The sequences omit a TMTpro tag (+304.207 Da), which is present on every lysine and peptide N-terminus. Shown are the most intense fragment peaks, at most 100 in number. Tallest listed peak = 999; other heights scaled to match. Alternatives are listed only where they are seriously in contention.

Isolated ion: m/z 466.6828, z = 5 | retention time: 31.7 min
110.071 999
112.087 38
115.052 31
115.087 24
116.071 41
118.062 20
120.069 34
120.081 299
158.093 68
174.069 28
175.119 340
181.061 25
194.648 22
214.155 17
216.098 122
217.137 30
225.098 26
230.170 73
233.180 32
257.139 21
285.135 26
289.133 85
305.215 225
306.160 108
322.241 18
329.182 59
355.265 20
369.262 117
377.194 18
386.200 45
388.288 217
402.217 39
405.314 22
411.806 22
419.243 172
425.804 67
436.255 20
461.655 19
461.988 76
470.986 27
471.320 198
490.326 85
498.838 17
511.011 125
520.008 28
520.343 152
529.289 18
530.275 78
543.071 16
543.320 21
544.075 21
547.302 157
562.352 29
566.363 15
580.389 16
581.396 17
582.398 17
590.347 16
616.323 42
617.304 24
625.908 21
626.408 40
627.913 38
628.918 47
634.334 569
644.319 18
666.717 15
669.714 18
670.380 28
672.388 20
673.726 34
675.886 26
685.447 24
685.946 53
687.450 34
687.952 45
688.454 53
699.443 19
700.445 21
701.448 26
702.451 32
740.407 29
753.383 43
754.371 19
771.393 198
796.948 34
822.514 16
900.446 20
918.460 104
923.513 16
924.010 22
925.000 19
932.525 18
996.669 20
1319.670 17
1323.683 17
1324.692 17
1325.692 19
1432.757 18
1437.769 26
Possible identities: {"KIEKFHSQLMR": 0.99}
Mods: only the fixed ones
Elemental formula: C87[13C]21H180N22[15N]6O25S
Theoretical neutral mass: 2328.3922 Da
Mass error: -6.2 ppm
Share of listed intensity explained: 71%
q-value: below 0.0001
Protein match: Signal recognition particle 9 kDa protein (SRP9, P49458)
Protein positions: 61-71
Organism: Homo sapiens
Neutral mass: 2328.378 Da
Residues whose order the peaks leave open: none
Fragment matches: 110.071: H immonium, 112.087: R-NH3 immonium, 120.081: F immonium, 158.093: y1-NH3, 175.119: y1, 216.098: internal-SQ, 225.098: internal-HS, 257.139: internal-FH-CO, 285.135: internal-FH, 289.133: y2-NH3, 305.215: intact tag, 306.160: y2, 329.182: internal-SQL, 369.262: b1 2+, 377.194: y6-H2O 2+, 386.200: y6 2+, 402.217: y3-NH3, 419.243: y3, 425.804: b2 2+, 471.320: b4 3+, 490.326: b3 2+, 520.343: b5 3+, 529.289: y4-H2O, 530.275: y4-NH3, 547.302: y4, 562.352: internal-EK, 616.323: y5-H2O, 617.304: y5-NH3, 634.334: y5, 675.886: y8 2+, 740.407: y9 2+, 753.383: y6-H2O, 754.371: y6-NH3, 771.393: y6, 796.948: y10 2+, 900.446: y7-H2O, 918.460: y7

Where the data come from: This sample is of Homo sapiens origin. The sample: strain: LNCaP; material: nuclear lysate. Peptides were generated by digestion with trypsin. Fragment spectra were generated by HCD and measured on Orbitrap Exploris 480.